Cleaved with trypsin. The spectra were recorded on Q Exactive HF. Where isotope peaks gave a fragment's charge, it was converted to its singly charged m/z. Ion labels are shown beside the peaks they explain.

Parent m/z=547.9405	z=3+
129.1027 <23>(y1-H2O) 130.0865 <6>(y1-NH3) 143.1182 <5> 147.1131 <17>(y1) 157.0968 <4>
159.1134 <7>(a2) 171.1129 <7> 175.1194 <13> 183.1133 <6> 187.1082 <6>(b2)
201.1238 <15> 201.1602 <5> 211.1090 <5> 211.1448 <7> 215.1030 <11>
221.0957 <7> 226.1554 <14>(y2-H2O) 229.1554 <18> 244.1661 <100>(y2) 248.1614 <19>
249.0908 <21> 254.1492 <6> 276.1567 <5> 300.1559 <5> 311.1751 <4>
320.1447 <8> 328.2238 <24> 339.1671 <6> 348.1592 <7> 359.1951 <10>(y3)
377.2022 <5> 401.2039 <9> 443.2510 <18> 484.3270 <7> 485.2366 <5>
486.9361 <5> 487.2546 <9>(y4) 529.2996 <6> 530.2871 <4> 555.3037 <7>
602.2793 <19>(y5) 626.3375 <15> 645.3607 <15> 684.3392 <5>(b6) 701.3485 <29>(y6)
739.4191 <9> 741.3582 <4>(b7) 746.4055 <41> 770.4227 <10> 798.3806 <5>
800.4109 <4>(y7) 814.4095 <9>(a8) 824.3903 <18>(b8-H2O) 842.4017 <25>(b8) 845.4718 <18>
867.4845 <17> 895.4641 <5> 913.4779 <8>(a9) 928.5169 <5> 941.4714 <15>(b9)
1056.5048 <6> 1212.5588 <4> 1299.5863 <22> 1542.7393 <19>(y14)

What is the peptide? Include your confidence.
VSDRPEGTVVDQDPK
Posterior probability: 0.99